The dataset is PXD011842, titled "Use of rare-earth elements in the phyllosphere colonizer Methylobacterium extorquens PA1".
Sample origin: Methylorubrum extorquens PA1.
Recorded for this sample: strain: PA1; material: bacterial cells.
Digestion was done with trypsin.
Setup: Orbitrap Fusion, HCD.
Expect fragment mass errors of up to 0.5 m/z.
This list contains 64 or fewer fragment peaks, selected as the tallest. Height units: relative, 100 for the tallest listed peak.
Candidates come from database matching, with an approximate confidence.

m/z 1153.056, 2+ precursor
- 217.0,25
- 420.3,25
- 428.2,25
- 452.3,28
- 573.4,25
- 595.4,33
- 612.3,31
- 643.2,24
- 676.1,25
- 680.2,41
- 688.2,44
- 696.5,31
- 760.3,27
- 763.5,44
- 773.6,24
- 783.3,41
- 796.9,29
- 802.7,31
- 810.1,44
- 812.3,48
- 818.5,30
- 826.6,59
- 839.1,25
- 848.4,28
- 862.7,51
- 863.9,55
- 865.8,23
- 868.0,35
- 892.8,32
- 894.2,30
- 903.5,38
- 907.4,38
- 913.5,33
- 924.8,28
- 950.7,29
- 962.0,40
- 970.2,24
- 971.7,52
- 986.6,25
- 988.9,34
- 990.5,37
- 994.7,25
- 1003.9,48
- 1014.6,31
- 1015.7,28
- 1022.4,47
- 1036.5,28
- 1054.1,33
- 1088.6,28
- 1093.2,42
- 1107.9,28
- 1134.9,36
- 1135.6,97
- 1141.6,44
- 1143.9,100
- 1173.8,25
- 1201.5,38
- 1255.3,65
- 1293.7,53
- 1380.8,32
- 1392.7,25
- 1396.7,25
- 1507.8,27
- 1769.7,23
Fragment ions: 420.3 y4+, 676.1 y7+ +AAN, 1135.6 y11+, 1293.7 y13+ +GT, 1392.7 y14+ +V, 1507.8 y15+ +D, 612.3 b6+, 913.5 b8+ +WD, 595.4 b6-NH3+, 994.7 b9-H2O+, 1143.9 parent-H2O++
Interpretation: ALAQNNWDVGTPAYQAANAAMK (highly likely)
Elemental formula: C100H153N29O32S; Intensity explained: 20%; Bonds covered: 7 of 21